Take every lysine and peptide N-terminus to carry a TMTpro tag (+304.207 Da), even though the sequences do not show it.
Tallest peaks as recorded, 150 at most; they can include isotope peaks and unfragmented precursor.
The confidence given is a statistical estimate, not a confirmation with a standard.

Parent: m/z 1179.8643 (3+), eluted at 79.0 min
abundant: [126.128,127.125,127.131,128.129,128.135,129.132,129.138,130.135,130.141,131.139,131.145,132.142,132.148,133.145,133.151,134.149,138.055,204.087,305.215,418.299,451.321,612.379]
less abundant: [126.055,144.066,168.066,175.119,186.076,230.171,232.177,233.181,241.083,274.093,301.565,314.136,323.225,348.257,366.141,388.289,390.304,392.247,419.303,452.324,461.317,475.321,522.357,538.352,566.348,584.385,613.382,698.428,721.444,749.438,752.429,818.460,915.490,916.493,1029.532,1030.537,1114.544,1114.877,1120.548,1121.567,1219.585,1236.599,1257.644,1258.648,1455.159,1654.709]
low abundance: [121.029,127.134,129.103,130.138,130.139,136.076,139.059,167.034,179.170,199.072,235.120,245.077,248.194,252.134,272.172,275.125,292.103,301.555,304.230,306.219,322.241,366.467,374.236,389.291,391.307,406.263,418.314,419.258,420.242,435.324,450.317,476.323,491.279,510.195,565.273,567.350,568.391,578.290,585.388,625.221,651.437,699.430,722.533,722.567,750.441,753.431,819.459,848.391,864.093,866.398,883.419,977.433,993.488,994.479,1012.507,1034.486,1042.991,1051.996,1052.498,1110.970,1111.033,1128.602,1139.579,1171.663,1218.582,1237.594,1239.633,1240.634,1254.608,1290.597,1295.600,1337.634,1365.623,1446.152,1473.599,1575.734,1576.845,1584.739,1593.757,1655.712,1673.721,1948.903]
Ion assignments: 451.32 (y_1+), 566.35 (y_2+), 752.43 (y_3+), 915.49 (y_4+), 1029.53 (y_5+), 1128.60 (y_6+), 1257.64 (y_7+), 418.30 (b_1+), 475.32 (b_2+), 612.38 (b_3+), 749.44 (b_4+), 1012.51 (y_5-NH3+), 1239.63 (y_7-H2O+), 818.46 (b_5-H3PO4+), 1121.57 (b_8-H3PO4+), 1236.60 (b_9-H3PO4+), 390.30 (a_1+), 584.39 (a_3+), 721.44 (a_4+), 245.08 (internal DE), 275.13 (internal HH), 136.08 (imm(Y)), 305.22 (cleaved tag), 126.13 (reporter ion), 127.13 (reporter ion), 127.13 (reporter ion), 127.13 (reporter ion), 128.13 (reporter ion), 128.14 (reporter ion), 129.13 (reporter ion), 129.14 (reporter ion), 130.14 (reporter ion), 130.14 (reporter ion), 130.14 (reporter ion), 130.14 (reporter ion), 131.14 (reporter ion), 131.15 (reporter ion), 132.14 (reporter ion), 132.15 (reporter ion), 133.15 (reporter ion), 133.15 (reporter ion), 134.15 (reporter ion), 306.22 (cleaved tag 13C), 391.31 (a_1+ 13C), 419.30 (b_1+ 13C), 452.32 (y_1+ 13C), 476.32 (b_2+ 13C), 567.35 (y_2+ 13C), 585.39 (a_3+ 13C), 613.38 (b_3+ 13C), 750.44 (b_4+ 13C), 753.43 (y_3+ 13C), 819.46 (b_5-H3PO4+ 13C), 916.49 (y_4+ 13C), 1030.54 (y_5+ 13C), 1237.59 (b_9-H3PO4+ 13C), 1240.63 (y_7-H2O+ 13C), 1258.65 (y_7+ 13C)
ID: IGHHS[+79.9663]TSDDSSAYRS[+79.9663]VDEVNYWDK with an M+1 precursor
Reliability: 15%
Alternatives: IGHHS[+79.9663]TSDDSSAY[+79.9663]RSVDEVNYWDK with an M+1 precursor, probability 15%; IGHHS[+79.9663]TSDDS[+79.9663]SAYRSVDEVNYWDK with an M+1 precursor, probability 10%; IGHHS[+79.9663]TSDDSS[+79.9663]AYRSVDEVNYWDK with an M+1 precursor, probability 10%
These differ only in where the modification sits.
Observed mass: 3536.571 Da (M+1 peak)

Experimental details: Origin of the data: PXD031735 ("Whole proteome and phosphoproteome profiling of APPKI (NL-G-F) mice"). Biological source: Mus musculus. Experimental condition: material: brain. Digestion was done with trypsin. The fragmentation method was HCD, and the measurements were made on Q Exactive HF.